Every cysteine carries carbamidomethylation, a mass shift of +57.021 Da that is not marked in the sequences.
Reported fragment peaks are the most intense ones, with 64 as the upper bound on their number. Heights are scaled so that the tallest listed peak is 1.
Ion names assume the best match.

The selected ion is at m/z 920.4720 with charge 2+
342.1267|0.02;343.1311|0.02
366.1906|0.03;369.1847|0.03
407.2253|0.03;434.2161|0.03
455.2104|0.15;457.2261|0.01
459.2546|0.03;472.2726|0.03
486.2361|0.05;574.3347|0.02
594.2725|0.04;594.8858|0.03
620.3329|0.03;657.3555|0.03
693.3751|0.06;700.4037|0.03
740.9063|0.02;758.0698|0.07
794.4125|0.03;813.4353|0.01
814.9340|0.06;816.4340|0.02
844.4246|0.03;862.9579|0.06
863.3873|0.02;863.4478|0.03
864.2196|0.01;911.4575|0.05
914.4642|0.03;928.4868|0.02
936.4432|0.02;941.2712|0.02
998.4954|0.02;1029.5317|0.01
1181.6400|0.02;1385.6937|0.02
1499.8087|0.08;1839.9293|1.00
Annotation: 574.3347 y5; 1181.6400 y11; 693.3751 y13++ +FG; 862.9579 y16++ +PEL; 342.1267 b3 +DPE; 455.2104 b4 +L; 914.4642 b9; 657.3555 y6-H2O; 794.4125 y7-H2O; 740.9063 y14-H2O++; 911.4575 precursor-H2O++; 1839.9293 precursor
Sequence: DPELFGLAANHTLASQR
Match confidence: 90%
Precursor mass error: +1.1 ppm
Intensity explained: 64%

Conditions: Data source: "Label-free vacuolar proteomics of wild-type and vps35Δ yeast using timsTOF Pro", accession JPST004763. Sample source (organism): Saccharomyces cerevisiae. Sample details: strain: BY4741; material: isolated vacuoles; genotype: vps35 deletion; time: stationary phase. Digestion was done with trypsin. MS used: timsTOF Pro.